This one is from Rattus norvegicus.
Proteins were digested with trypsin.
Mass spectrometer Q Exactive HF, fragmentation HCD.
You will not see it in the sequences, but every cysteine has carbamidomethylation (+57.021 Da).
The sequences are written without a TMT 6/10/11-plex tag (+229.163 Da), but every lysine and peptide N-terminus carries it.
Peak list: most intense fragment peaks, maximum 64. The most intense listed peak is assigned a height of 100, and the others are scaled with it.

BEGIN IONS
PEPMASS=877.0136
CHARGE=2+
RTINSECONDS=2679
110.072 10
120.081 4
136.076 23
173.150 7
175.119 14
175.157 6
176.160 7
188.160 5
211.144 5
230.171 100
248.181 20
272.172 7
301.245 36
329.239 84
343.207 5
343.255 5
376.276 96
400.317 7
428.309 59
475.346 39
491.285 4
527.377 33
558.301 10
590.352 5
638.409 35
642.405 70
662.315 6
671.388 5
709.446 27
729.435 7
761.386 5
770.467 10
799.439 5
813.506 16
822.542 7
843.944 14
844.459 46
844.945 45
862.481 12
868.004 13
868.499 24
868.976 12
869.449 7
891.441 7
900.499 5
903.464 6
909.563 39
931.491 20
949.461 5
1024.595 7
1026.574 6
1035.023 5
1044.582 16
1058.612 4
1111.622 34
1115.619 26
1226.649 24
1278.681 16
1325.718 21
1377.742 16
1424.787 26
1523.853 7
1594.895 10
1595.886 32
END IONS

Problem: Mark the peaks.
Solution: 376.276 y1 +K | 475.346 y2 +V | 638.409 y3 +Y | 709.446 y4 +A | 909.563 y6 +SL | 1024.595 y7 +D | 1111.622 y8 +S | 1226.649 y9 +D | 1325.718 y10 +V | 1424.787 y11 +V | 329.239 b1 +V | 428.309 b2 +V | 527.377 b3 +V | 642.405 b4 +D | 729.435 b5 +S | 844.459 b6 +D | 931.491 b7 +S | 1044.582 b8 +L | 1115.619 b9 +A | 1278.681 b10 +Y | 1377.742 b11 +V | 1026.574 b8-H2O | 301.245 a1 | 400.317 a2 | 868.004 precursor-H2O(2+) | 868.499 precursor-NH3(2+) | 136.076 Y immonium | 230.171 tag ion

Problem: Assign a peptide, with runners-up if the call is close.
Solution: VVVDSDSLAYVK, 99%

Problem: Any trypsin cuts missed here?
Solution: There are none.

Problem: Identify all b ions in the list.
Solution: b1, b2, b3, b4, b5, b6, b7, b8, b9, b10 and b11.

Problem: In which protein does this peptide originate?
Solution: Iron-sulfur cluster assembly 2 homolog, mitochondrial (Isca2, A6JDY3), residues 106 to 117.

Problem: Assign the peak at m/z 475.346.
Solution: The signal at m/z 475.346 is annotated y2: the last 2 residues (VK), charge 1+.